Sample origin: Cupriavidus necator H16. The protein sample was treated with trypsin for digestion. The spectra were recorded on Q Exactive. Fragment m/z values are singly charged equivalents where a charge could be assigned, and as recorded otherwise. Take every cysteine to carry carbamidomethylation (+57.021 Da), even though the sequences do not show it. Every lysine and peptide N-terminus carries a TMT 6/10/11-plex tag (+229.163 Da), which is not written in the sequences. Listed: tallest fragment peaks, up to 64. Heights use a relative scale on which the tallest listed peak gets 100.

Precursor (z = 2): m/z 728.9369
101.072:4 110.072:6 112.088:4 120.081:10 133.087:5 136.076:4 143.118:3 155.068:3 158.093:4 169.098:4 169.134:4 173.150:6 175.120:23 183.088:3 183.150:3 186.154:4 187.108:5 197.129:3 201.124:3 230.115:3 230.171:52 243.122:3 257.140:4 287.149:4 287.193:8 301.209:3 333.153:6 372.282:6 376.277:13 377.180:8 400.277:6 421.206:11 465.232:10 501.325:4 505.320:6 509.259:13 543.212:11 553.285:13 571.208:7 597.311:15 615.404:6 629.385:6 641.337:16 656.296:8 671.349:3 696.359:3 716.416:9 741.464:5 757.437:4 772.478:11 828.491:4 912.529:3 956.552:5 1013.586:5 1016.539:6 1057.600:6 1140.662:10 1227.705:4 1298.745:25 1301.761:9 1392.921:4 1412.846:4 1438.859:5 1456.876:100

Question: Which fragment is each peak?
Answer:
| m/z | ion |
|---|---|
| 175.12 | y1 |
| 741.46 | y7 |
| 828.49 | y8 |
| 956.55 | y9 |
| 1057.60 | y10 |
| 287.19 | b1 |
| 400.28 | b2 |
| 501.33 | b3 |
| 629.39 | b4 |
| 716.42 | b5 |
| 912.53 | b7 |
| 1013.59 | b8 |
| 158.09 | y1-NH3 |
| 372.28 | a2 |
| 1456.88 | prec |
| 101.07 | immonium Q |
| 112.09 | immonium R-NH3 |
| 230.17 | intact tag |

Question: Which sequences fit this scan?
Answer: GLTQSPVTVVAR
Confidence: 99%

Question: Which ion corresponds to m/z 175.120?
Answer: The identity of the m/z 175.120 peak is y1: the last residue (R), charge 1+.

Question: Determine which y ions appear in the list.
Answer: y1, y7, y8, y9 and y10.